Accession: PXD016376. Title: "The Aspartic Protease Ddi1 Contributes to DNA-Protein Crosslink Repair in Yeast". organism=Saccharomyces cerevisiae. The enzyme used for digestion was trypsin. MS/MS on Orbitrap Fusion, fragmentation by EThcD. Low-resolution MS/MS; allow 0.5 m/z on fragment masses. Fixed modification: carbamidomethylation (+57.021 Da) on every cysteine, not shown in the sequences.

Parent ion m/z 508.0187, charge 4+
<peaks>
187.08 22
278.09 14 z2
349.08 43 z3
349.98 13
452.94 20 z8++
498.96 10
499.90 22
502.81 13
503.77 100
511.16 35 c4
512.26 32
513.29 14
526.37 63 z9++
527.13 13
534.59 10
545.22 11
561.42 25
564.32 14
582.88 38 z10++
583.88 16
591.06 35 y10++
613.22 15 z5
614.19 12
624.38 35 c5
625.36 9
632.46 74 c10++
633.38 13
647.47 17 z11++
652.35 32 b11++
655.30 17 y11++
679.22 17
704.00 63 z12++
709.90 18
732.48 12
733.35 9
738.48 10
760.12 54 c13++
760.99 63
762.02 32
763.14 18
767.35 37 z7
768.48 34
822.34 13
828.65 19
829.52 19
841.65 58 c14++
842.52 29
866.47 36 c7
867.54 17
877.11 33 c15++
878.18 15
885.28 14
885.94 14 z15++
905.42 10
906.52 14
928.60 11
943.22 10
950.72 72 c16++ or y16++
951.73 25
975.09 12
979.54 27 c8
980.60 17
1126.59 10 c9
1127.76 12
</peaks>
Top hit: ENLHILELFHGPTYAFK
ID confidence: high
Modifications: none
Monoisotopic mass: 2028.0469 Da
Bond coverage: 13 of 16
Protein: Threonine synthase (THR4, P16120)
Position in protein: 108-124
Order not fixed by the main ion series: E1-N2, L3-H4, F16-K17